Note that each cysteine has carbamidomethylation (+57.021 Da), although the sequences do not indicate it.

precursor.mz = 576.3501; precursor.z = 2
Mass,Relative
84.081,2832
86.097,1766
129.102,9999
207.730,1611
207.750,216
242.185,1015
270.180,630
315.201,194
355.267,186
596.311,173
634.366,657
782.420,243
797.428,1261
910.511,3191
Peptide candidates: {"IKLYYRPAK": "99%"}
Mods: none
Elemental formula: C56H90N14O12
Precursor error: -0.5 ppm
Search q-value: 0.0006
Precursor neutral mass: 1150.686 Da
Assignments: y3 315.20; y5 634.37; y6 797.43; y7 910.51; b2 242.19; b3 355.27; y1-H2O 129.10; imm K-NH3 84.08; imm L/I 86.10

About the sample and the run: The proteins were cleaved with trypsin. The instrument was Q Exactive.